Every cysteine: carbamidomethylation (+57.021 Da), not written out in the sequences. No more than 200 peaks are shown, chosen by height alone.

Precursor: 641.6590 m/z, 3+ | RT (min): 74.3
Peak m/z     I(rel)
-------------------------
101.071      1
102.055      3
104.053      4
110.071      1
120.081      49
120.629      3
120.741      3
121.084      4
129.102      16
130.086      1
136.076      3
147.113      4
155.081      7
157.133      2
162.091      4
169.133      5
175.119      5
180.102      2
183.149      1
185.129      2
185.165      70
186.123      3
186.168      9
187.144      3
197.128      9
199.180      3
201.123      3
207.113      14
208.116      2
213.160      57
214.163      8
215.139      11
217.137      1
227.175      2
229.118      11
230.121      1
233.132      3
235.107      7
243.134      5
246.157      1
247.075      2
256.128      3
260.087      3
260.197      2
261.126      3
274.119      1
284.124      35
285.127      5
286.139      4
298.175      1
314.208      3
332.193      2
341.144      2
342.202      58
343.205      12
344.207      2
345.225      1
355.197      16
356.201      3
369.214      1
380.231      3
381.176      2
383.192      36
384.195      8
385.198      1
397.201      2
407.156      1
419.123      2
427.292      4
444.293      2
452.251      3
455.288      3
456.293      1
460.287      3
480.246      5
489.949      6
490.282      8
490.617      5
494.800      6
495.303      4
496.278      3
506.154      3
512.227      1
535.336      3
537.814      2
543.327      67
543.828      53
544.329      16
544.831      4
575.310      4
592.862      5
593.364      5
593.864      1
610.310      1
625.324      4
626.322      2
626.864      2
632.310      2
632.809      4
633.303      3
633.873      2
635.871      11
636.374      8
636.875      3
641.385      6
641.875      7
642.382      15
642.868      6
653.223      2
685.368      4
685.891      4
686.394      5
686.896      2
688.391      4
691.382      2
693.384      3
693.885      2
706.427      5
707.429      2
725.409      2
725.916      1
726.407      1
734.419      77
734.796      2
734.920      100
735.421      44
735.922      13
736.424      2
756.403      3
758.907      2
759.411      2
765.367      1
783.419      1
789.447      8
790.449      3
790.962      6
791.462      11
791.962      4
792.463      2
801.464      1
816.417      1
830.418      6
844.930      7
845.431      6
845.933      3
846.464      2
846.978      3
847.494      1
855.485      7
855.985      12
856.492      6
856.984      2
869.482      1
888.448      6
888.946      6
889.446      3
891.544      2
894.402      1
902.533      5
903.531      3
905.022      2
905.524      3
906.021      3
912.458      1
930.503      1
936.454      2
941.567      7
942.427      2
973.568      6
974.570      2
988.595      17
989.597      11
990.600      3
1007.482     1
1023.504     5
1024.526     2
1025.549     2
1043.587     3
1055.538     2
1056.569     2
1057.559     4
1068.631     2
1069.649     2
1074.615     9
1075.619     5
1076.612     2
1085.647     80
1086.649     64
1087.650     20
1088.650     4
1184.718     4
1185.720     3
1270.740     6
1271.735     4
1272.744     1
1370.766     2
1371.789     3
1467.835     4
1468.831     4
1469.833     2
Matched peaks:
101.07,imm. Q
104.05,imm. M
120.08,imm. F
121.08,imm. F iso1
129.10,y1-H2O
130.09,y1-NH3
147.11,y1
207.11,a2
208.12,a2 iso1
235.11,b2
274.12,b3-H2O
332.19,y3
407.16,b4
460.29,y4
537.81,y10 2+
575.31,y5
626.86,y12-H2O 2+
635.87,y12 2+
636.37,y12 2+ iso1
636.88,y12 2+ iso2
653.22,b6
688.39,y6
693.38,y13 2+
693.89,y13 2+ iso1
758.91,y14 2+
759.41,y14 2+ iso1
789.45,y7
790.45,y7 iso1
816.42,y15 2+
844.93,y16 2+
845.43,y16 2+ iso1
845.93,y16 2+ iso2
888.45,y17 2+
888.95,y17 2+ iso1
889.45,y17 2+ iso2
902.53,y8
903.53,y8 iso1
973.57,y9
974.57,y9 iso1
1074.62,y10
1075.62,y10 iso1
1270.74,y12
1271.74,y12 iso1
1272.74,y12 iso2
Proposed peptides: {"FSGDMDPVTALTIDKGQK": "very likely"}
Molecular formula: C83H135N21O29S | Error: +5.0 ppm | Matched intensity: 15% | Bonds covered: 15 of 17 | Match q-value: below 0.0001 | Species: Bacteroides intestinalis | Residues whose order the peaks leave open: P7-V8, G16-Q17

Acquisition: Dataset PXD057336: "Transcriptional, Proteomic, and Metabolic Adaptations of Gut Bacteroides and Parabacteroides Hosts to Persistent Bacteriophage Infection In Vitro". The protease here was trypsin. The spectra come from Orbitrap Exploris 480, and fragmentation was by HCD.